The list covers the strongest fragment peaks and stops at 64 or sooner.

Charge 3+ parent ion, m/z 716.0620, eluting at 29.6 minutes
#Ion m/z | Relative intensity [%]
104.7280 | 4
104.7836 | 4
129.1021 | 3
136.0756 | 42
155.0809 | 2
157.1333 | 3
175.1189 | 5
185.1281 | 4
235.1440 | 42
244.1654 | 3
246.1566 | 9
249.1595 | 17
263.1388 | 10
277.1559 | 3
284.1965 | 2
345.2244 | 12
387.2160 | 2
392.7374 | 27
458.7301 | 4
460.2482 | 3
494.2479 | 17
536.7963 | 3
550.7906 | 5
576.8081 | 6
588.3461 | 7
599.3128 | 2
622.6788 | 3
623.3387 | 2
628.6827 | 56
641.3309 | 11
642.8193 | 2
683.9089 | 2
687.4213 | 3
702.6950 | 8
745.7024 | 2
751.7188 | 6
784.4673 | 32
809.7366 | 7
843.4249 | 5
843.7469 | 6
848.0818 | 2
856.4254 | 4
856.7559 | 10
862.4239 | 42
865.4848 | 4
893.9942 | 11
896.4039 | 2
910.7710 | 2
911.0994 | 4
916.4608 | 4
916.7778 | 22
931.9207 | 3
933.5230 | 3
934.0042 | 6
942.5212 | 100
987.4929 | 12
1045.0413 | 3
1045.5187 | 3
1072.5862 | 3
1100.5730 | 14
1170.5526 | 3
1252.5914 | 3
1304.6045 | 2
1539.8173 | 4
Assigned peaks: 175.1189 = y1 +R | 345.2244 = y3 +GL | 460.2482 = y4 +D | 588.3461 = y5 +K | 687.4213 = y6 +V | 784.4673 = y7 +P | 392.7374 = y7++ | 683.9089 = y12++ | 865.4848 = y15++ +SFE | 893.9942 = y16++ +G | 942.5212 = y17++ +P | 628.6827 = y17+++ | 263.1388 = b2 +YV | 933.5230 = y17-H2O++ | 934.0042 = y17-NH3++ | 235.1440 = a2 | 155.0809 = PG internal | 157.1333 = AI-CO internal | 185.1281 = AI internal | 136.0756 = immonium Y
Ranking:
#1 YVPGSFERLEAIPVKDGLR (confidence 99%)
Modified residues: none | Monoisotopic mass: 2145.1582 Da | Intensity explained: 58% | Bonds covered: 10 of 18 | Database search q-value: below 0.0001 | Protein: Glycosyl hydrolase family 98 putative carbohydrate binding module (Amuc_1438, B2UKY7) | Taxon: Akkermansia muciniphila | Measured neutral mass: 2145.164 Da | Residues whose order the peaks leave open: Y1-V2, S5-E7, R8-I12, G17-L18

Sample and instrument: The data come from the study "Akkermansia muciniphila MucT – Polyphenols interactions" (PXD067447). organism=Akkermansia muciniphila ATCC BAA-835. Experimental condition: strain: MucT (ATCC BAA-835); material: cells; medium: basal medium; treatment: vehicle control; time: 21 h. The peptides result from digestion with trypsin. For these measurements the instrument was Orbitrap Exploris 480 and fragmentation was done by HCD.